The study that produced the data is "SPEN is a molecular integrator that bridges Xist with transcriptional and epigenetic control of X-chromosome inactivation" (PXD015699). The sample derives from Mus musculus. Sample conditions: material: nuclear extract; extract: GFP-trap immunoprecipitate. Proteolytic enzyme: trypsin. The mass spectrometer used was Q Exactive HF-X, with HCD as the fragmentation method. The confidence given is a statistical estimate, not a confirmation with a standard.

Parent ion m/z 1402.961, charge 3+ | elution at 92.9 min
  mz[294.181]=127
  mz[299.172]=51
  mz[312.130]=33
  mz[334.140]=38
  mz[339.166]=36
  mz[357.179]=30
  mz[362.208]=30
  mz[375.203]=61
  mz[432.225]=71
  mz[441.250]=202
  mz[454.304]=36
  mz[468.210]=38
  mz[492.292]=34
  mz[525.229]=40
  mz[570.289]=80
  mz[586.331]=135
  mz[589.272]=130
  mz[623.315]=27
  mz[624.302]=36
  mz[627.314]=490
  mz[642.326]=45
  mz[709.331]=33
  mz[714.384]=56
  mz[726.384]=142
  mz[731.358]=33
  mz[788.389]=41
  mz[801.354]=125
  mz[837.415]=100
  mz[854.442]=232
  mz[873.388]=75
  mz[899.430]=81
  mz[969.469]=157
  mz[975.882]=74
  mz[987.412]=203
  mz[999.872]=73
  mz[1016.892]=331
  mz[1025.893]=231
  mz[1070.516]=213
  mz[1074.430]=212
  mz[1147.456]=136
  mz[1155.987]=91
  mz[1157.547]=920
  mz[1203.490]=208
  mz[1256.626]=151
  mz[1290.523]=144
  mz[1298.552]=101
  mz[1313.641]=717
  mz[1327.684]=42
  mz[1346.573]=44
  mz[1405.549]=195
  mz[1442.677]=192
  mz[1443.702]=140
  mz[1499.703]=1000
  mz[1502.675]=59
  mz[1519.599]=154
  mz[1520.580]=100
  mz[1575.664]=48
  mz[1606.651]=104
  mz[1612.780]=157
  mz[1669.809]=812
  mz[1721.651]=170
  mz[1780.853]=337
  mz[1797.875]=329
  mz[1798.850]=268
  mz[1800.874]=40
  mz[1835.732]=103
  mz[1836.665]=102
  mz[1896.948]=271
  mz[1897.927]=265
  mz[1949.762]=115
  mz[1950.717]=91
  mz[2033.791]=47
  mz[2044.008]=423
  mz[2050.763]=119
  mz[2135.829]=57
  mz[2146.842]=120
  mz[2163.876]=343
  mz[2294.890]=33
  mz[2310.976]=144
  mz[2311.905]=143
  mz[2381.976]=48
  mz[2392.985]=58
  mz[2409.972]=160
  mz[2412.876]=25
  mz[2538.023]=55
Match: DYGPRPDADSESDNSDNNTIFVQGLGEGVSTDQVGEFFK
ID confidence: high, 99%
Modifications: none | Molecular formula: C179H264N48O70 | Calculated mass: 4205.8574 Da | Bond coverage: 30 of 38 | From protein: TAF15 RNA polymerase II, TATA box binding protein (TBP)-associated factor (Taf15, Q8BQ46) | Location: 215-253 | Protein's organism: Mus musculus | Measured neutral mass: 4205.861 Da
Peaks accounted for:
| m/z | ion |
|---|---|
| 294.181 | y_2 |
| 441.250 | y_3 |
| 570.289 | y_4 |
| 627.314 | y_5 |
| 726.384 | y_6 |
| 854.442 | y_7 |
| 969.469 | y_8 |
| 1070.516 | y_9 |
| 1157.547 | y_10 |
| 1256.626 | y_11 |
| 1313.641 | y_12 |
| 1442.677 | y_13 |
| 1499.703 | y_14 |
| 1612.780 | y_15 |
| 1669.809 | y_16 |
| 1797.875 | y_17 |
| 899.430 | y_17++ |
| 1896.948 | y_18 |
| 2044.008 | y_19 |
| 1502.675 | y_28++ |
| 589.272 | b_5 |
| 801.354 | b_7 |
| 987.412 | b_9 |
| 1074.430 | b_10 |
| 1203.490 | b_11 |
| 1290.523 | b_12 |
| 1405.549 | b_13 |
| 1519.599 | b_14 |
| 1606.651 | b_15 |
| 1721.651 | b_16 |
| 1949.762 | b_18 |
| 2050.763 | b_19 |
| 1025.893 | b_19++ |
| 2163.876 | b_20 |
| 2310.976 | b_21 |
| 1155.987 | b_21++ |
| 2409.972 | b_22 |
| 837.415 | y_7-NH3 |
| 1780.853 | y_17-NH3 |
| 2033.791 | b_19-NH3 |
| 1016.892 | b_19-H2O++ |
| 2146.842 | b_20-NH3 |
| 1147.456 | b_21-NH3++ |
| 2392.985 | b_22-NH3 |
| 299.172 | internal QGL |
| 334.140 | internal GEF |
| 357.179 | internal GLGE |
| 362.208 | internal TIF |
| 375.203 | internal FVQ |
| 432.225 | internal FVQG |